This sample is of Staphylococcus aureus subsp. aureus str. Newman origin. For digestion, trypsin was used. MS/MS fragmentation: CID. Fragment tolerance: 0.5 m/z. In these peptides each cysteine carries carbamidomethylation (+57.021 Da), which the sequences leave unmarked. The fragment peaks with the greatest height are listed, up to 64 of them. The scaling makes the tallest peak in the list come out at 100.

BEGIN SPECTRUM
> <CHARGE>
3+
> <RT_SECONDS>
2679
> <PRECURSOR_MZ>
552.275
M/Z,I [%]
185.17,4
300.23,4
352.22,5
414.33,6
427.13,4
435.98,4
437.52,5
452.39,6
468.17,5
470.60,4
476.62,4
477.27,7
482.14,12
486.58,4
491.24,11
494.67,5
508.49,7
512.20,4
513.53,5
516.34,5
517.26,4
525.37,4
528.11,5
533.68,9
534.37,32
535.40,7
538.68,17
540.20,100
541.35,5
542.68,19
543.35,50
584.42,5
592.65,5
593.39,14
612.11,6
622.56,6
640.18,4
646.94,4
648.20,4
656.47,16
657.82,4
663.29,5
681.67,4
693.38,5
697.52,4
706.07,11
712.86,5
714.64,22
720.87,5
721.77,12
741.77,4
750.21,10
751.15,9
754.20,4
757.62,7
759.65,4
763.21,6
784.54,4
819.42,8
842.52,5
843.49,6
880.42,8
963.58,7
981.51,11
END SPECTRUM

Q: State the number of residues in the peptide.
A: 15 amino acid residues.

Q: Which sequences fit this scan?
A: EPGGEYK[Label:13C(6)15N(2)]ETIETGTK[Label:13C(6)15N(2)]
Confidence: secure, 99%
Other candidates: none

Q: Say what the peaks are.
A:
543.35: y5
656.47: y6
593.39: y10^2
706.07: y13-18^2
981.51: b9-18
491.24: b9-18^2
880.42: b8-18
757.62: y7
414.33: y4
525.37: y5-18